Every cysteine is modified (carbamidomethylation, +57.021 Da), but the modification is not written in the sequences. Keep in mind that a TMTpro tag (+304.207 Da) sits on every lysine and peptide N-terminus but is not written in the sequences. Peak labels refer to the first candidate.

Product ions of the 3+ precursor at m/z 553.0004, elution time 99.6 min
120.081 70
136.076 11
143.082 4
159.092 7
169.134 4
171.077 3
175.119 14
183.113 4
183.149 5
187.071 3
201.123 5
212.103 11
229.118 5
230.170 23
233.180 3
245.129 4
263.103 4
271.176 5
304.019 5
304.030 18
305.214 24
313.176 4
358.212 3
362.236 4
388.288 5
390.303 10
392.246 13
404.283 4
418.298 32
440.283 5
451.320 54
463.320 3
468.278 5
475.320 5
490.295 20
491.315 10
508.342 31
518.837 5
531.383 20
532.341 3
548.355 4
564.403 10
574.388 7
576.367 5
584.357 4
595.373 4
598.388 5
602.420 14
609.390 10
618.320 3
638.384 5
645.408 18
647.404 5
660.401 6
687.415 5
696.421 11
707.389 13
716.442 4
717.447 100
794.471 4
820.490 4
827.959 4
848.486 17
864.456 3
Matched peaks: 183.113 is internal-LS-H2O | 187.071 is internal-AD | 201.123 is internal-LS | 305.214 is intact tag | 390.303 is a1+ | 418.298 is b1+ | 451.320 is y1+ | 491.315 is y2-NH3+ | 508.342 is y2+ | 531.383 is b2+ | 602.420 is b3+ | 609.390 is y3+ | 696.421 is y4+ | 717.447 is b4+ | 820.490 is a5+ | 848.486 is b5+
Candidate: LLADMLSTGK (very strong, 99%)
Calculated mass: 1655.9777 Da | Error: +1.0 ppm | Intensity explained: 48% | Neutral mass: 1655.979 Da

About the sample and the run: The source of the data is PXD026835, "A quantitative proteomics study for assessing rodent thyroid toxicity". The biological source of the sample is Rattus norvegicus. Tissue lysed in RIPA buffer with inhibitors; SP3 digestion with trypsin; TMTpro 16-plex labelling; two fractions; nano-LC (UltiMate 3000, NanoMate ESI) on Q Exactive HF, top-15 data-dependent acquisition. Sample conditions: strain: Wistar (RjHan:WI), male; material: liver; fraction: 1. Digestion enzyme: trypsin. Fragmentation was carried out by HCD, with Q Exactive HF as the instrument.